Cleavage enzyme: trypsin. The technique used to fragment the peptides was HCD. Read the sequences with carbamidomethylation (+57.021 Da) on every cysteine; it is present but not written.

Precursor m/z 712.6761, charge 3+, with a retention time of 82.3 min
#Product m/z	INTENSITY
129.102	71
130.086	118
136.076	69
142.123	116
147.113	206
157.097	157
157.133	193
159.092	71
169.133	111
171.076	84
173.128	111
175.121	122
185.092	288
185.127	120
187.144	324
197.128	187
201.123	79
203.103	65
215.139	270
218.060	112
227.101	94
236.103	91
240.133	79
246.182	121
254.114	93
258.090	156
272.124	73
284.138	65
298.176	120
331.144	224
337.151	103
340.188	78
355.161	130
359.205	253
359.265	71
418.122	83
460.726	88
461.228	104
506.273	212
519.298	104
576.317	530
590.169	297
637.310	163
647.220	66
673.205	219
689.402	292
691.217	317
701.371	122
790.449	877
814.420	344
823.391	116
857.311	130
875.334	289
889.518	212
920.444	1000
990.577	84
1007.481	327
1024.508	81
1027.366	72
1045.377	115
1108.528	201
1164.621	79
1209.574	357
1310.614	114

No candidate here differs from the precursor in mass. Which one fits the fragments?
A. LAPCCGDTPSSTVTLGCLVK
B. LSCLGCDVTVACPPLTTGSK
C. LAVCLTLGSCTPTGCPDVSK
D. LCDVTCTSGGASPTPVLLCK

Choice A (LAPCCGDTPSSTVTLGCLVK). For the b and y ions, the match counts are 11 for A, 2 for B, 2 for C and 1 for D.

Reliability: high
Marked peaks:
129.102  y1-18
130.086  y1-17
147.113  y1
157.133  a2
185.127  b2
246.182  y2
254.114  internal PSS-18
272.124  internal PSS
331.144  internal LGC
359.265  y3
418.122  internal PCC
519.298  y4
576.317  y5
590.169  internal PCCGD
689.402  y6
691.217  internal PCCGDT
790.449  y7
875.334  b8
889.518  y8
1164.621  y11